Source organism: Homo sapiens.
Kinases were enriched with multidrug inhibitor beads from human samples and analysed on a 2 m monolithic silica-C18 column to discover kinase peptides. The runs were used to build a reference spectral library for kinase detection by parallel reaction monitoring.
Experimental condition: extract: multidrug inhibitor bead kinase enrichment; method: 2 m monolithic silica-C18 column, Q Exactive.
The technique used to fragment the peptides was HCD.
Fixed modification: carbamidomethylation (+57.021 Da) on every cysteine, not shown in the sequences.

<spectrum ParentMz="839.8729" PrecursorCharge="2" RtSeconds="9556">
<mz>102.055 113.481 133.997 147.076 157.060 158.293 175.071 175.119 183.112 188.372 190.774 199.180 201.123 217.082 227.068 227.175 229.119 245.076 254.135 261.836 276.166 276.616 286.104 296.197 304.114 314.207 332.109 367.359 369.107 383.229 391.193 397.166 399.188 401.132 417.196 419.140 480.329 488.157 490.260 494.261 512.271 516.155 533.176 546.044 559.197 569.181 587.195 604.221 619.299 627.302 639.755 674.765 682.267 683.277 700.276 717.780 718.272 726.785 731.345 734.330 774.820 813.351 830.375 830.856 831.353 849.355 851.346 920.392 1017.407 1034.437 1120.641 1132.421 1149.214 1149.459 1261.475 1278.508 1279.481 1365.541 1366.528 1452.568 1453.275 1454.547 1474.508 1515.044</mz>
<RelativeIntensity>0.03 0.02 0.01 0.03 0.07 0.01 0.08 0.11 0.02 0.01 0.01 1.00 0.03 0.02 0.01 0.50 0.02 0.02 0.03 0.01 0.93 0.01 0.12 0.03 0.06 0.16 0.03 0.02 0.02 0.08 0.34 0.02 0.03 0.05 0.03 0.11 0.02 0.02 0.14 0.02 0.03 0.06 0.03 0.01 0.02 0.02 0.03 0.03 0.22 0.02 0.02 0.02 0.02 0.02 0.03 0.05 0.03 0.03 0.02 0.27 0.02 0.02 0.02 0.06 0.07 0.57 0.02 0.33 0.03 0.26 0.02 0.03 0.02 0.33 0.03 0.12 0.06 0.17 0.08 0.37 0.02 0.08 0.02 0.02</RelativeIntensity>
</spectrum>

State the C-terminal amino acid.
It is arginine (R).

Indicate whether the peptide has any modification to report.
No reportable modification.

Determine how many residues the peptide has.
Residue count: 15.

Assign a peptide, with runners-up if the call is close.
LLSSEDNADDEVDTR (prob. 0.99)

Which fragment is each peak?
[(175.12, "y1 +R"), (276.17, "y2 +T"), (391.19, "y3 +D"), (490.26, "y4 +V"), (619.30, "y5 +E"), (734.33, "y6 +D"), (849.36, "y7 +D"), (920.39, "y8 +A"), (1034.44, "y9 +N"), (1149.46, "y10 +D"), (1278.51, "y11 +E"), (639.76, "y11 2+"), (1365.54, "y12 +S"), (683.28, "y12 2+"), (1452.57, "y13 +S"), (726.79, "y13 2+"), (227.18, "b2 +LL"), (314.21, "b3 +S"), (1017.41, "y9-NH3"), (1261.48, "y11-NH3"), (674.77, "y12-NH3 2+"), (717.78, "y13-H2O 2+"), (718.27, "y13-NH3 2+"), (774.82, "y14-NH3 2+"), (296.20, "b3-H2O"), (383.23, "b4-H2O"), (512.27, "b5-H2O"), (627.30, "b6-H2O"), (199.18, "a2"), (831.35, "parent-NH3 2+"), (147.08, "SS-CO internal"), (157.06, "SS-H2O internal"), (175.07, "SS internal"), (183.11, "LS-H2O internal"), (201.12, "LS internal"), (217.08, "SE internal"), (227.07, "ED-H2O internal"), (229.12, "EV internal"), (245.08, "ED internal"), (286.10, "SSE-H2O internal"), (304.11, "SSE internal"), (332.11, "SED internal"), (417.20, "LSSE internal"), (419.14, "SSED internal"), (102.06, "imm. E")]

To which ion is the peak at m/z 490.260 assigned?
The signal at m/z 490.260 is annotated y4: the last 4 residues (VDTR), charge 1+.

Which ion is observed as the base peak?
The ion at m/z 199.180 is a2, corresponding to the first 2 residues (LL), charge 1+, minus CO.

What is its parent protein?
Hepatocyte growth factor receptor (MET, P08581), residues 1368 to 1382.